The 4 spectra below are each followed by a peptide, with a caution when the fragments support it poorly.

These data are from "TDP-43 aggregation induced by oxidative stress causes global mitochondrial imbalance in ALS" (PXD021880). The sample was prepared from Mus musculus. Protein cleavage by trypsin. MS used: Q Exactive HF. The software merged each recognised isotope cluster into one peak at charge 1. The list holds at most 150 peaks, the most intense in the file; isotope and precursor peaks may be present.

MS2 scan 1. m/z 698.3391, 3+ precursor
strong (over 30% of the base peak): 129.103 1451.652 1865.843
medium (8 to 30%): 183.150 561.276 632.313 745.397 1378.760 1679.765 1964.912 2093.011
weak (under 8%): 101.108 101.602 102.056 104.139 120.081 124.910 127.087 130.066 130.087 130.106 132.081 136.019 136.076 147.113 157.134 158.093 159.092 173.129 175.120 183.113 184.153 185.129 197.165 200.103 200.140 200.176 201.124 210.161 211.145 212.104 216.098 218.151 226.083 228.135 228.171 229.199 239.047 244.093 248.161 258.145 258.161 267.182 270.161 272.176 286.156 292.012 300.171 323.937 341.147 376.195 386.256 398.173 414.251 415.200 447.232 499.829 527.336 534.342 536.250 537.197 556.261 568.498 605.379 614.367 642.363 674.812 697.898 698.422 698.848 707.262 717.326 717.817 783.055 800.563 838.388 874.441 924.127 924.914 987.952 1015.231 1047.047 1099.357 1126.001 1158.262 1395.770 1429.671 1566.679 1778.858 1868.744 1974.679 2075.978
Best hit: KVWLDPNETNEIANANSR + a sodium ion in place of a proton (+21.982 Da) (site open)
Reliability: probable
Protein match: Large ribosomal subunit protein eL19 (Rpl19, P84099); Neutral mass: 2091.995 Da
Peak labels: {"1451.652": "y(13)", "1865.843": "y(16)", "632.313": "y(6)", "1964.912": "y(17)", "2093.011": "p", "1679.765": "y(15)", "745.397": "y(7)", "561.276": "y(5)", "1566.679": "y(14)", "175.120": "y(1)", "642.363": "b(5)", "228.171": "b(2)", "159.092": "imm W", "157.134": "int. IA-CO", "447.232": "y(4)", "717.817": "y(13)-NH3^2", "210.161": "b(2)-H2O", "272.176": "int. WL-CO", "556.261": "y(10)^2", "286.156": "int. VW", "200.176": "a(2)", "211.145": "b(2)-NH3", "212.104": "int. PN", "924.914": "y(16)-NH3^2", "717.326": "y(13)-H2O^2", "185.129": "int. IA", "101.108": "a(1)", "674.812": "b(11)^2", "527.336": "b(4)", "341.147": "int. PNE", "614.367": "a(5)", "415.200": "int. WLD", "102.056": "imm E", "707.262": "int. PNETNE(+21.98)", "376.195": "y(3)", "258.161": "int. VW-CO", "216.098": "int. TN", "414.251": "b(3)", "158.093": "y(1)-NH3", "386.256": "a(3)", "244.093": "int. NE", "300.171": "int. WL", "226.083": "int. NE-H2O"}

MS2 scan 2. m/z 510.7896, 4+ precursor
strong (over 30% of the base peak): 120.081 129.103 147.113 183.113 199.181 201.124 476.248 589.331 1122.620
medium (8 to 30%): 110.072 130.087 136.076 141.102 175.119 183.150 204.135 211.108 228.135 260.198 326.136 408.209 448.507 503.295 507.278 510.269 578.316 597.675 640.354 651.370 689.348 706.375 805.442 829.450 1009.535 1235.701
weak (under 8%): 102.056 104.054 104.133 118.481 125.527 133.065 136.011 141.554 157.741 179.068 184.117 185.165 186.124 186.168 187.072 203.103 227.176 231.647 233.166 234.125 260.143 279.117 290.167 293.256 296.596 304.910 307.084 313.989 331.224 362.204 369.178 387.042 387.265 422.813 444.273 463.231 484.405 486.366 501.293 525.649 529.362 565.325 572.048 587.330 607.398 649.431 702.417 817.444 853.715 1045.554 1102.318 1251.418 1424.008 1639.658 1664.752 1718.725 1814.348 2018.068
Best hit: K(+27.99)KPAGPSVSELIVQAVSSSK
Reliability: outside chance
Other candidates: KKPAGPSVS(+27.99)ELIVQAVSSSK (outside chance); KKPAGPS(+27.99)VSELIVQAVSSSK (outside chance)
Neutral mass: 2039.129 Da
Peak labels (best match): {"183.113": "b(3)-NH3^2", "129.103": "a(1)", "147.113": "y(1)", "1122.620": "b(11)", "578.316": "y(6)", "507.278": "y(5)", "130.087": "y(1)-NH3", "706.375": "y(7)", "1009.535": "b(10)", "1235.701": "b(12)", "408.209": "y(4)", "689.348": "y(7)-NH3", "805.442": "y(8)", "102.056": "imm E"}

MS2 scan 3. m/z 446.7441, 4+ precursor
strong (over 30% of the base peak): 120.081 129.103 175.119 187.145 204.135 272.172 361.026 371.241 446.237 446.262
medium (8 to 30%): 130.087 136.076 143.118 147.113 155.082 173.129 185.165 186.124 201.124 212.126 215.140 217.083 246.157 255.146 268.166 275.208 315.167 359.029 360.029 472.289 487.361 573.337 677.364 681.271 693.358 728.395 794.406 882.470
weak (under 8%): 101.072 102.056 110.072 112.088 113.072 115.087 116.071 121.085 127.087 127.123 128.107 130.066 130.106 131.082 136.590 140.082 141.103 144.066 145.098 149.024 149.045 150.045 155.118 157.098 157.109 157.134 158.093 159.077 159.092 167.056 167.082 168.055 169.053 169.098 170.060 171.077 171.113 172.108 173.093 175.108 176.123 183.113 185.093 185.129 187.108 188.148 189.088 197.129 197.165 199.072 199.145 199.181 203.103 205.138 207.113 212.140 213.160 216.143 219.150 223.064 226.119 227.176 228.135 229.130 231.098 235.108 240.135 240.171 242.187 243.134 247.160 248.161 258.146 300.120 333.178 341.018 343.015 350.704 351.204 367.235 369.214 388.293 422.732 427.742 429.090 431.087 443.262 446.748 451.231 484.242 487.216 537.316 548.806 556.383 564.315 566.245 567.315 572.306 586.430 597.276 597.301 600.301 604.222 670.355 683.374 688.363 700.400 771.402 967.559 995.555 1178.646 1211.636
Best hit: KGEKD(+57.02)IPGLTDTTVPR
Reliability: uncertain
Other candidates: KGEK(+57.02)DIPGLTDTTVPR (outside chance)
Neutral mass: 1782.947 Da
Peak labels (best match): {"272.172": "y(2)", "175.119": "y(1)", "371.241": "y(3)", "472.289": "y(4)", "255.146": "y(2)-NH3", "186.124": "b(2)", "882.470": "b(8)", "573.337": "y(5)", "268.166": "int. IPG", "315.167": "b(3)", "728.395": "b(6)", "967.559": "a(9)", "1211.636": "b(11)", "484.242": "int. PGLTD", "995.555": "b(9)", "158.093": "y(1)-NH3", "136.590": "y(2)^2", "102.056": "imm E", "688.363": "y(6)", "670.355": "y(6)-H2O", "443.262": "b(4)", "112.088": "imm R-NH3", "446.748": "p^4", "176.123": "y(1) iso1", "487.216": "int. GEKD(+57.02)", "157.109": "y(1)-H2O", "597.301": "b(5)-H2O", "369.214": "int. PGLT", "700.400": "a(6)", "228.135": "y(4)-NH3^2", "169.098": "b(2)-NH3", "771.402": "y(7)-H2O", "548.806": "b(10)^2"}

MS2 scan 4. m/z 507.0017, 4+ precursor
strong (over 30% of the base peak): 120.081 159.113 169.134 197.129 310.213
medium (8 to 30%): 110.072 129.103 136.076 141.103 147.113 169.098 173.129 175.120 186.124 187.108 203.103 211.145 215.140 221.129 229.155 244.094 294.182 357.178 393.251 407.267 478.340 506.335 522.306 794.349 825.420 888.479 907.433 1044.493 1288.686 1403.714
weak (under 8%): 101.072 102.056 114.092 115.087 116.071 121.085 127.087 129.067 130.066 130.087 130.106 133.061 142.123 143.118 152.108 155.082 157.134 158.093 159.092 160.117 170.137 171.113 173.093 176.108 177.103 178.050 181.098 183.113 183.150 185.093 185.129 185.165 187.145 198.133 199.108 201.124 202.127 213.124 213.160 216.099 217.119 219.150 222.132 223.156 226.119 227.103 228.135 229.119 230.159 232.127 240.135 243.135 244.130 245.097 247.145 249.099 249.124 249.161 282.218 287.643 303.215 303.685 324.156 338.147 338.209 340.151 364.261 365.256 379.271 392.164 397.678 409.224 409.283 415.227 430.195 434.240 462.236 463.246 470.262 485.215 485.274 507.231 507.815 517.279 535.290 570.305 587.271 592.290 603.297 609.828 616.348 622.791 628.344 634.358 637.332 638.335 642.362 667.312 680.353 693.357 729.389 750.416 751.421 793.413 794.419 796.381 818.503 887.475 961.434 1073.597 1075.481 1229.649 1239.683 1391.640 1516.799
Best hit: TFK(+57.02)TVFAEHISDEC(+57.02)KR
Reliability: uncertain
Other candidates: (+57.02)-TFKTVFAEHISDEC(+57.02)KR (outside chance)
Neutral mass: 2023.978 Da
Peak labels (best match): {"120.081": "imm F", "794.349": "y(6)", "110.072": "imm H", "175.120": "y(1)", "221.129": "a(2)", "1044.493": "y(8)", "907.433": "y(7)", "1391.640": "y(11)", "232.127": "y(3)^2", "592.290": "y(4)", "121.085": "imm F iso1", "102.056": "imm E", "463.246": "y(3)", "622.791": "y(10)^2", "287.643": "y(4)-H2O^2", "303.215": "y(2)", "535.290": "b(4)", "634.358": "b(5)", "796.381": "y(13)^2", "587.271": "y(9)^2", "434.240": "b(3)", "397.678": "y(6)^2", "249.124": "b(2)", "616.348": "b(5)-H2O", "158.093": "y(1)-NH3", "517.279": "b(4)-H2O", "222.132": "a(2) iso1"}